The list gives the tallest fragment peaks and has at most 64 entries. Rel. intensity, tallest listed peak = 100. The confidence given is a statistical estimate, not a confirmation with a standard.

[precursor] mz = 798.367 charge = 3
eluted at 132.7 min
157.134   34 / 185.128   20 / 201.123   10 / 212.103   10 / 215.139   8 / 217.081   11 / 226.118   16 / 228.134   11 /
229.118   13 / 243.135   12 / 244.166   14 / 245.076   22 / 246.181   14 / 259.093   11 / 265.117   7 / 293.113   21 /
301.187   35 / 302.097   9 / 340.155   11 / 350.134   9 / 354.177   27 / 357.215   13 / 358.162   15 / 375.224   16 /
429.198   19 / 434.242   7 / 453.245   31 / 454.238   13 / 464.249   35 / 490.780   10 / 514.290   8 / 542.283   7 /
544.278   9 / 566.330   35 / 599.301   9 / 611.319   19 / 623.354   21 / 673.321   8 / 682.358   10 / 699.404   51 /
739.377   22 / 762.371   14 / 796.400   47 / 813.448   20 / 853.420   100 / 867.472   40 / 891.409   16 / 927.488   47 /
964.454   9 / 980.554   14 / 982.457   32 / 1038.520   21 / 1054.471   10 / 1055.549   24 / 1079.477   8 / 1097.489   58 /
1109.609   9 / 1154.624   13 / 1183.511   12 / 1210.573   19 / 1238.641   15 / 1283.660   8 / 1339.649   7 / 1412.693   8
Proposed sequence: AIEDLGYEYEIDEGGGAFYGPK (confident, 99%)
Formula: C109H153N23O38
Calculated monoisotopic mass: 2392.0747 Da
Annotation: y2 244.166, y3 301.187, y4 464.249, y5 611.319, y6 682.358, y7 739.377, y8 796.400, y9 853.420, y10 982.457, y11 1097.489, y12 1210.573, b2 185.128, b4 429.198, b5 542.283, b6 599.301, b7 762.371, b8 891.409, b9 1054.471, b10 1183.511, y10-18 964.454, y11-18 1079.477, a2 157.134, a5 514.290, int(DL-28) 201.123, int(IE-28) 215.139, int(ED-28) 217.081, int(DL) 229.118, int(IE) 243.135, int(ED) 245.076, int(YE-28) 265.117, int(YE) 293.113, int(DEG) 302.097, int(GYE) 350.134, int(IED) 358.162

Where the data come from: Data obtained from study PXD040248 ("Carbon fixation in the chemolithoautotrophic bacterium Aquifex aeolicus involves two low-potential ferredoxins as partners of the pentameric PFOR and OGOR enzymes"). The material is from Aquifex aeolicus. The sample: strain: VF5; material: cells; medium: SME mineral medium with thiosulfate under H2/CO2; time: late exponential phase; extract: total protein extract (5% SDS), S-Trap digestion. Enzyme used for proteolysis: trypsin. The spectra come from Q Exactive, and fragmentation was by HCD.